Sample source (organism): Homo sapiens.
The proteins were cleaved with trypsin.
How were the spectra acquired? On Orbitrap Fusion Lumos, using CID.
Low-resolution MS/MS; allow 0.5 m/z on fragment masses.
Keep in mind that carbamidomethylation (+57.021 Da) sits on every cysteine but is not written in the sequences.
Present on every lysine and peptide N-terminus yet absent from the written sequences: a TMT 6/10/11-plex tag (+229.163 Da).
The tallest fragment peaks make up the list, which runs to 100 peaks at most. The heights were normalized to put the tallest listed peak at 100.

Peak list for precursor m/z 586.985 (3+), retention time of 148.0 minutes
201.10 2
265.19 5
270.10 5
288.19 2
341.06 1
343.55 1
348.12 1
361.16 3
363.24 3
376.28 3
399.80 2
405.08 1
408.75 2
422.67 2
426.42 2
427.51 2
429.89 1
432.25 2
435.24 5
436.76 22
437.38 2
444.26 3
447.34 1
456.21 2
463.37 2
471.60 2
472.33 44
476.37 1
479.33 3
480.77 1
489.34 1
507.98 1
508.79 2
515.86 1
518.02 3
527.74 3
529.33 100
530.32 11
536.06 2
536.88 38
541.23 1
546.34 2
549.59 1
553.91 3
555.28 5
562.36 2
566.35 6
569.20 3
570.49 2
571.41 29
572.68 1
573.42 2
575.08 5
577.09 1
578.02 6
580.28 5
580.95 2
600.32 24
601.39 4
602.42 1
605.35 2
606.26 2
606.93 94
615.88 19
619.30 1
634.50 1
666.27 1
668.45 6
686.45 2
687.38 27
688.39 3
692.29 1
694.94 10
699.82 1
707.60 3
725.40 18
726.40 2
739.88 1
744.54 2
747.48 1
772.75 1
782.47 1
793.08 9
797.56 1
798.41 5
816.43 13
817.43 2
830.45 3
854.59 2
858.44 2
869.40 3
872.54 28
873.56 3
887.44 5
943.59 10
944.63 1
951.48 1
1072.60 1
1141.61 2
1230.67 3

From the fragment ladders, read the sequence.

The precursor, m/z 586.985 with charge state 3+, has neutral mass 1757.933 Da.

The y series is read from the C-terminus and starts from water plus a proton (19.018):
y2 361.16: +342.14 = a gap that fits R + W (order open)
y3 432.25: +71.09 = A
y4 529.33: +97.08 = P
y5 600.32: +70.99 = A
y6 687.38: +87.06 = S
y7 816.43: +129.05 = E
y8 887.44: +71.01 = A
Subtract the last y ion from the whole peptide (MH+): 871.50 = a gap that this step does not resolve

From the N-terminus, the b series, with one proton (1.007) as its origin:
b2 426.42: +425.41 = a gap that fits P + V, after taking off the terminal +229.16 (order open)
b3 555.28: +128.86 = E
b4 668.45: +113.17 = L/I
b5 725.40: +56.95 = G
b6 872.54: +147.14 = F
b7 943.59: +71.05 = A
b? 1230.67: +287.08 = a gap that fits M + R, or T + W (order open)

These singly charged ions give only part of the sequence: <gap 425.41>ELGFAESAPA<gap 342.14>. Leu and Ile weigh the same, so both are written L.

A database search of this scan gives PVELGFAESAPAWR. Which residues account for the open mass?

Gap 425.41 -> [+229.1629]-PV (425.284)
Gap 342.14 -> WR (342.180)
Its calculated mass is 1757.930 Da, and the precursor gives 1757.933.

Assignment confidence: very high, 99%
What each peak is: 529.33 is y4, 606.93 is b10-H2O++, 472.33 is b7++, 536.88 is b8++, 571.41 is b9-H2O++, 872.54 is b6, 687.38 is y6, 600.32 is y5, 436.76 is b6++, 615.88 is b10++, 725.40 is b5, 816.43 is y7, 530.32 is y4 M+1, 943.59 is b7, 793.08 is b13++, 668.45 is b4, 798.41 is y7-H2O, 265.19 is y4++, 435.24 is y8-H2O++, 887.44 is y8, 555.28 is b3, 601.39 is y5 M+1, 444.26 is y8++, 688.39 is y6 M+1, 873.56 is b6 M+1, 518.02 is y9++, 1230.67 is b10, 361.16 is y2, 408.75 is y7++, 399.80 is y7-H2O++, 463.37 is b7-H2O++, 508.79 is y9-H2O++, 432.25 is y3, 426.42 is b2, 726.40 is b5 M+1, 817.43 is y7 M+1, 944.63 is b7 M+1